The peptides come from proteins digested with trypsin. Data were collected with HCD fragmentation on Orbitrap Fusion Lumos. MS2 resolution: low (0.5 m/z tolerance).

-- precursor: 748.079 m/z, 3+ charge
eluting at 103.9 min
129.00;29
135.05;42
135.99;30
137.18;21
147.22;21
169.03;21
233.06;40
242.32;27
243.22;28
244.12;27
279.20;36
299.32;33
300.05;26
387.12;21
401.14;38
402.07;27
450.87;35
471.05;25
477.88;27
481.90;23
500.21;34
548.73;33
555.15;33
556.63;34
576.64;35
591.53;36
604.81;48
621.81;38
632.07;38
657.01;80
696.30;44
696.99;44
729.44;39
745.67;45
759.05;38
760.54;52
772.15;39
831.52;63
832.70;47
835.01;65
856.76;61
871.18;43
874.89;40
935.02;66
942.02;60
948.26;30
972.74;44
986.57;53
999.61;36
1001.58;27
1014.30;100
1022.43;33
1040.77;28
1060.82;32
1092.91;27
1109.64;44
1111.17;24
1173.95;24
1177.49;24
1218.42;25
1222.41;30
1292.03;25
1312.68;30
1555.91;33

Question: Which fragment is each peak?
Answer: 147.22 -> y1, 299.32 -> y5²⁺, 760.54 -> y6, 831.52 -> y7, 1001.58 -> y9, 387.12 -> b7²⁺, 450.87 -> b8²⁺, 999.61 -> b9, 621.81 -> b11²⁺, 1312.68 -> b12, 657.01 -> b12²⁺, 129.00 -> y1-H2O, 242.32 -> y2-H2O, 500.21 -> b9²⁺ or b5-NH3

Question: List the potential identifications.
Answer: DTSNVVRQVLEAVAYLHSLK (prob. 99%)

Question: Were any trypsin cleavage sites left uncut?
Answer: 1 found, after R7.

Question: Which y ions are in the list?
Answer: y1, y5, y6, y7 and y9.

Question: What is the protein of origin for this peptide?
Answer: CaM kinase-like vesicle-associated protein (Camkv, Q3UHL1), residues 121 to 140.

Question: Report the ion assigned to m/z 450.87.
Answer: Assignment for m/z 450.87: b8²⁺, i.e. the first 8 residues (DTSNVVRQ), charge 2+.